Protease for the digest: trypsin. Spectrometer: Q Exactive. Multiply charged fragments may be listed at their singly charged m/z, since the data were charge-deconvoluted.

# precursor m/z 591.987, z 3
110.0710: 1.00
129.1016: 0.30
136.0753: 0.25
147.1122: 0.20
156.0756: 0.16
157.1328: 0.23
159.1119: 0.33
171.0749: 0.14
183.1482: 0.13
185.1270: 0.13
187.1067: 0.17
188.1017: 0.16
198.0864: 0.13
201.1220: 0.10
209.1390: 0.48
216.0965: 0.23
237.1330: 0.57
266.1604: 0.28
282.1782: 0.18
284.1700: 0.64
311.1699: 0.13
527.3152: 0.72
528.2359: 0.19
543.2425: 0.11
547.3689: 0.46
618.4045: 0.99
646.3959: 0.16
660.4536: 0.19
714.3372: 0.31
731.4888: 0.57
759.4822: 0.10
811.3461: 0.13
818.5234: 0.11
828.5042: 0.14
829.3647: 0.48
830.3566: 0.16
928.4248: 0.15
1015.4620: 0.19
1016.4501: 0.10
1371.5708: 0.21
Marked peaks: immonium H (110.0710); y1-H2O (129.1016); y1 (147.1122); internal-IA-CO (157.1328); internal-SV-CO (159.1119); internal-IA (185.1270); internal-SV (187.1067); internal-LS (201.1220); a2 (209.1390); b2 (237.1330); y2-H2O (266.1604); internal-PIA (282.1782); y2 (284.1700); y4 (528.2359); a6 (618.4045); b6 (646.3959); y6 (714.3372); a7 (731.4888); b7 (759.4822); y7-H2O (811.3461); b8-H2O (828.5042); y7 (829.3647); y8 (928.4248); y9 (1015.4620)
Putative peptide: HVKPIALSVDSVEDHK
Match confidence: 0.99
Modifications: none; Theoretical neutral mass: 1772.9421 Da; Residues the ladder does not order: H1-V2, K3-A6, S11-V12, E13-D14